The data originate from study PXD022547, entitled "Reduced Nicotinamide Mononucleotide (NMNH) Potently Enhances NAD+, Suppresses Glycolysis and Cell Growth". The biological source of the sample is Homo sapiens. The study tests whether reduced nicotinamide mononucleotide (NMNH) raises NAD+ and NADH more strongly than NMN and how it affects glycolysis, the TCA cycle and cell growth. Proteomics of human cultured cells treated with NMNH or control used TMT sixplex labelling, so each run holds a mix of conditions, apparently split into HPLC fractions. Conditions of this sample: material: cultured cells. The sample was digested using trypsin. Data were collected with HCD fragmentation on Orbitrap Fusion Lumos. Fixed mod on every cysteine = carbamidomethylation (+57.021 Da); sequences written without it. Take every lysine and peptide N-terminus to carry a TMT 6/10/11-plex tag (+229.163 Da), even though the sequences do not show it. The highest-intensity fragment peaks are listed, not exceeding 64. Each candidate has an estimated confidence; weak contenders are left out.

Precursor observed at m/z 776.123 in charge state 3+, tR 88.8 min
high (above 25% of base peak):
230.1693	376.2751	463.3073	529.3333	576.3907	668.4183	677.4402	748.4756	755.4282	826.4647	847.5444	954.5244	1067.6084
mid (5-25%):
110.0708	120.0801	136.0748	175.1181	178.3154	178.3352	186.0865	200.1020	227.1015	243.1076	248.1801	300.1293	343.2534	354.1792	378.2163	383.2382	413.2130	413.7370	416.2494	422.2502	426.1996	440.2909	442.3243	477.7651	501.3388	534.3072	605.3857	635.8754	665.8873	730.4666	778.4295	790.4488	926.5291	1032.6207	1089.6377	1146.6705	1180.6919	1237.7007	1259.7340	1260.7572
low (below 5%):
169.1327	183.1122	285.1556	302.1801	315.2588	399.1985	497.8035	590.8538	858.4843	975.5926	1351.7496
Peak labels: 376.28 [y1] | 463.31 [y2] | 576.39 [y3] | 677.44 [y4] | 748.48 [y5] | 847.54 [y6] | 1032.62 [y8] | 1089.64 [y9] | 1146.67 [y10] | 416.25 [b1] | 529.33 [b2] | 755.43 [b4] | 826.46 [b5] | 954.52 [b6] | 1067.61 [b7] | 1180.69 [b8] | 1351.75 [b11] | 730.47 [y5-H2O] | 501.34 [a2] | 926.53 [a6] | 186.09 [int. GQ] | 200.10 [int. AQ] | 227.10 [int. PE] | 243.11 [int. GGQ] | 285.16 [int. GQV] | 300.13 [int. GGGQ] | 426.20 [int. PEAQ] | 230.17 [whole tag]
ID: WIPEAQILGGGQVATLSK (confident)
Mods: only the fixed ones
From protein: Myotubularin-related protein 12 (MTMR12, Q9C0I1)
Position in protein: 646-663
Order taken from the database: P3-E4